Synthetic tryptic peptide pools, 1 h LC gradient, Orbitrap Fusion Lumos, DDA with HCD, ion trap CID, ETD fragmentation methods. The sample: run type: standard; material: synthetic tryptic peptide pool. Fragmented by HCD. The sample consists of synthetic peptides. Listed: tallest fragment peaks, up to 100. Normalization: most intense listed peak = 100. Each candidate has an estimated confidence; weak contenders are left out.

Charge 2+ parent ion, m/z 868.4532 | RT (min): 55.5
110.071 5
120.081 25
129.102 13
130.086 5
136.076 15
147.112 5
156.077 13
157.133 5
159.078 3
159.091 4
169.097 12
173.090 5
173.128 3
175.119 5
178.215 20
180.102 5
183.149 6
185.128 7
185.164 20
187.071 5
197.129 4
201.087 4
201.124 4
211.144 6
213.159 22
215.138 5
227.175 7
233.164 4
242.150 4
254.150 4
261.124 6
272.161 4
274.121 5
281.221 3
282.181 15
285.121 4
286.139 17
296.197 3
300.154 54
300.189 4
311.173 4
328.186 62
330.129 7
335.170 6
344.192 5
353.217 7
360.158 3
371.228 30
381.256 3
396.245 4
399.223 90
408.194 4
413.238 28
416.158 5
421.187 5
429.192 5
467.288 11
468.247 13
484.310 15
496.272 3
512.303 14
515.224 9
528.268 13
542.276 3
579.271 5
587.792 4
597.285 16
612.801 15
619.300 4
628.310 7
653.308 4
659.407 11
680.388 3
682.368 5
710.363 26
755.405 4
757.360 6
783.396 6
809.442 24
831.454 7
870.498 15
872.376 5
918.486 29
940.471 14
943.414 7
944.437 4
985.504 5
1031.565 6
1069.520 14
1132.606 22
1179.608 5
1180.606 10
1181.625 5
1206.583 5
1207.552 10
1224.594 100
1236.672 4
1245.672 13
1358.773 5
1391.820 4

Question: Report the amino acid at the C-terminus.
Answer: Histidine, H.

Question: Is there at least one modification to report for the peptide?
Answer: No, none.

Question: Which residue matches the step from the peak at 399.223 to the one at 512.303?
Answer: Observed 113.080, residue mass 113.084, matched to leucine or isoleucine (L/I).

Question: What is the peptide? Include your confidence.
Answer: LVDAIPALADELVMEH
Chance of being right: 99%

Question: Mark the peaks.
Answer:
m/z 110.071: imm H
m/z 156.077: y1
m/z 185.164: a2
m/z 213.159: b2
m/z 282.181: internal AIP
m/z 285.121: y2
m/z 286.139: internal VDA
m/z 300.154: internal DAI
m/z 300.189: a3
m/z 328.186: b3
m/z 353.217: internal AIPA
m/z 360.158: internal VME
m/z 371.228: a4
m/z 399.223: b4
m/z 416.158: y3
m/z 429.192: internal LADE
m/z 468.247: internal PALAD
m/z 484.310: a5
m/z 512.303: b5
m/z 515.224: y4
m/z 597.285: internal PALADE
m/z 612.801: y11²⁺
m/z 628.310: y5
m/z 680.388: b7
m/z 757.360: y6
m/z 872.376: y7
m/z 943.414: y8
m/z 1206.583: y11-H2O
m/z 1224.594: y11

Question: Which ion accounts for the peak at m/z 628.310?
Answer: Ion: y5. m/z: 628.310. Corresponds to the last 5 residues (LVMEH), charge 1+.

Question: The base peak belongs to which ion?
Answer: m/z 1224.594 represents y11, namely the last 11 residues (PALADELVMEH), charge 1+.

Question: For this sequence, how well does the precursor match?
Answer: Calc. m/z 868.4504, error +3.2 ppm.

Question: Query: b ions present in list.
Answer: b2, b3, b4, b5 and b7.